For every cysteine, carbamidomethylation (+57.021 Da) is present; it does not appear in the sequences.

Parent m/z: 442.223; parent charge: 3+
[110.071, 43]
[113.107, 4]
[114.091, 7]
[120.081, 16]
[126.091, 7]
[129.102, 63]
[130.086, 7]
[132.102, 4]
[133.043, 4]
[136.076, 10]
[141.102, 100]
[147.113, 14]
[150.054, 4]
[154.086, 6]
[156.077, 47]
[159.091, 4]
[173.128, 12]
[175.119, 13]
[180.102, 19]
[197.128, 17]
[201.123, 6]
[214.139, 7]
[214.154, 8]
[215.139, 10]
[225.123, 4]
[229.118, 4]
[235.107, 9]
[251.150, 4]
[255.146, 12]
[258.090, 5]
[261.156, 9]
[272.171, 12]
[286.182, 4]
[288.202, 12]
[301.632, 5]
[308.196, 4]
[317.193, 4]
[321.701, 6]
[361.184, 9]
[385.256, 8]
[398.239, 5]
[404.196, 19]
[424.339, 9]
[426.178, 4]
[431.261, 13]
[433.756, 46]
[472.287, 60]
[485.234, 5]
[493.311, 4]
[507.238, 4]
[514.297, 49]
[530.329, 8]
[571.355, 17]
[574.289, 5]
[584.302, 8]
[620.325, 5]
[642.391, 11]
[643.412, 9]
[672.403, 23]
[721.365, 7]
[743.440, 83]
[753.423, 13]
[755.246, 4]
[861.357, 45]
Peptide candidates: {"LM[Oxidation]ETLHVESLH": "uncertain, 40%"}
Fragment matches:
156.077 → y1
485.234 → y4
584.302 → y5
721.365 → y6
361.184 → y6(2+)
251.150 → y2-H2O
197.128 → b2-CH4SO
110.071 → imm H

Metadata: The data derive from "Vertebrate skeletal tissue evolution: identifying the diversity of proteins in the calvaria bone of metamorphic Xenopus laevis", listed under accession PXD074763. Source organism: Xenopus laevis. Sample conditions: material: calvaria bone (frontoparietal); time: stage NF60 (metamorphic tadpole). The digest was prepared with trypsin. Acquisition details: instrument Q Exactive HF-X, fragmentation HCD.